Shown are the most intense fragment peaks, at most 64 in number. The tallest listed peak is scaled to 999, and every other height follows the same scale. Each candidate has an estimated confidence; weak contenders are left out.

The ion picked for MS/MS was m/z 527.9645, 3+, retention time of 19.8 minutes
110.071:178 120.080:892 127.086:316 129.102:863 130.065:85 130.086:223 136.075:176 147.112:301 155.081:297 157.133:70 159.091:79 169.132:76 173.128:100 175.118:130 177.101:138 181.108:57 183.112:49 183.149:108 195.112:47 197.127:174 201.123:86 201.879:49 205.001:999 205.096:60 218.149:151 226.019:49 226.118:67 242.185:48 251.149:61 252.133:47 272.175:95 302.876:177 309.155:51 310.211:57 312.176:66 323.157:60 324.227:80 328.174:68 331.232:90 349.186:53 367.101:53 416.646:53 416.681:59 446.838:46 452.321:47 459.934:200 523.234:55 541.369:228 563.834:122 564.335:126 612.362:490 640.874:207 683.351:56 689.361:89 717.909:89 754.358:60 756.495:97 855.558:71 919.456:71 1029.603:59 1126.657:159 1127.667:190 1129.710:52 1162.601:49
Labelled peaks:
| m/z | ion |
|---|---|
| 147.112 | y1 |
| 218.149 | y2 |
| 331.232 | y3 |
| 541.369 | y5 |
| 756.495 | y7 |
| 855.558 | y8 |
| 1029.603 | y9 |
| 1126.657 | y10 |
| 563.834 | y10^2+ |
| 612.362 | y11^2+ |
| 640.874 | y12^2+ |
| 459.934 | y13^3+ |
| 717.909 | y14^2+ |
| 205.096 | b2 |
| 129.102 | y1-H2O |
| 130.086 | y1-NH3 |
| 201.123 | y2-NH3 |
| 177.101 | a2 |
| 252.133 | internal PGP |
| 309.155 | internal GPGP |
| 324.227 | internal PLL |
| 349.186 | internal PGPP |
| 452.321 | internal KPLL |
| 523.234 | internal PGPPC[+71.0371] |
| 683.351 | internal PPC[+71.0371]VSK |
| 120.080 | imm(F) |
| 564.335 | y10^2+ isotope |
| 1127.667 | y10 isotope |
Call: FGPGPPC[+71.0371]VSKPLLAK - 0.90
Modified residues: propionamide on C7 | Calculated monoisotopic mass: 1580.8749 Da | Share of listed intensity explained: 55% | From protein: Titin (Ttn, A2ASS6) | Position in protein: 16672-16686 | Taxon: Mus musculus | Order not fixed by the main ion series: S9-K10, P11-L12

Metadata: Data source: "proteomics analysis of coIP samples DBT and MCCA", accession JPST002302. The biological source of the sample is Mus musculus. Experimental condition: genotype: wild type; treatment: anti-MCCA antibody pull-down. Digestion of the proteins employed trypsin. The mass spectrometer used was Q Exactive, with HCD as the fragmentation method.